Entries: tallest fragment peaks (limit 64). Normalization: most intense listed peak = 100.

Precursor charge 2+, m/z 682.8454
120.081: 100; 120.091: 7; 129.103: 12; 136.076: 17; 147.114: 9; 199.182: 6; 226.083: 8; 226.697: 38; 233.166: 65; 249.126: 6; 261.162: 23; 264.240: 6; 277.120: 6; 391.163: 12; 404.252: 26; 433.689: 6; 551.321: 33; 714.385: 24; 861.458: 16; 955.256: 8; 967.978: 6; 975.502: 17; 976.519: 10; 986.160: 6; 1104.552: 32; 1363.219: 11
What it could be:
#1 LFENFYFGSLK [confident]
Elemental formula: C68H93N13O17 | Calculated monoisotopic mass: 1363.6812 Da | Explained intensity: 78% | Cleavages seen: 7 of 10 | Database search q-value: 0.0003
Explained peaks:
120.081: 100 immonium F; 120.091: 7 ?; 129.103: 12 y1-H2O; 136.076: 17 immonium Y; 147.114: 9 y1; 199.182: 6 ?; 226.083: 8 ?; 226.697: 38 ?; 233.166: 65 a2; 249.126: 6 int(FE-CO); 261.162: 23 b2; 264.240: 6 ?; 277.120: 6 int(FE); 391.163: 12 int(FEN); 404.252: 26 y4; 433.689: 6 ?; 551.321: 33 y5; 714.385: 24 y6; 861.458: 16 y7; 955.256: 8 ?; 967.978: 6 ?; 975.502: 17 y8; 976.519: 10 ?; 986.160: 6 ?; 1104.552: 32 y9; 1363.219: 11 ?

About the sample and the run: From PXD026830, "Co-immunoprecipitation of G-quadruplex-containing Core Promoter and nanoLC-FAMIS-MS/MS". Species sampled: Homo sapiens. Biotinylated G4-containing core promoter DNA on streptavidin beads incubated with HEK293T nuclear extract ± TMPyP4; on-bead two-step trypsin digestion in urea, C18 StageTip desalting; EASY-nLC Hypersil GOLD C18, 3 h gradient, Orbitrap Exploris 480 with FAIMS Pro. Experimental condition: strain: HEK293T; material: nuclear extract; extract: pull-down with biotinylated G4-containing core promoter DNA; treatment: TMPyP4; dose: 20 µM. The peptides come from proteins digested with trypsin. Data were collected with HCD fragmentation on Orbitrap Exploris 480.